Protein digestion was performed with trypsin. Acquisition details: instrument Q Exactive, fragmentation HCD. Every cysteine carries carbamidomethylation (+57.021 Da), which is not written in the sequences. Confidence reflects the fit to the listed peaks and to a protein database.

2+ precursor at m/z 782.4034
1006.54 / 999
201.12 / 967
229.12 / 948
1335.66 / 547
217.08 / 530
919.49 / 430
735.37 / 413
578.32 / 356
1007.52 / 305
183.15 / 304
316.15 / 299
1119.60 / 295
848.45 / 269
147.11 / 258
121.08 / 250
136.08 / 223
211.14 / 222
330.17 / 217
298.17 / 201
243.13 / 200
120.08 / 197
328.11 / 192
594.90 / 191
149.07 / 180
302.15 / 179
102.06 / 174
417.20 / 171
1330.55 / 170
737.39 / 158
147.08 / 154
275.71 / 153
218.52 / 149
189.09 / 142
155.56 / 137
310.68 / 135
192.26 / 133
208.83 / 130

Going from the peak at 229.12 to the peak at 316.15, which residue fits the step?
The two peaks differ by 87.03; this matches serine (S), residue mass 87.03.

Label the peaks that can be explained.
a2 201.12 | b2 229.12 | internal ES 217.08 | y8 919.49 | y6 735.37 | b3 316.15 | y10 1119.60 | y7 848.45 | y1 147.11 | internal SEL 330.17 | internal EL 243.13 | imm E 102.06 | internal SELS 417.20 | internal ES-CO 189.09

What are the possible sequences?
VESELSAICDSILK (99%)

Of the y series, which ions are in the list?
y1, y6, y7, y8 and y10.

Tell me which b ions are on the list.
b2 and b3.

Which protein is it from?
14-3-3 domain-containing protein (LOC112276004, A9SYH4), residues 93 to 106.

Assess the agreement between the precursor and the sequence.
The calculated value is m/z 782.4004, and the resulting error is +3.9 ppm.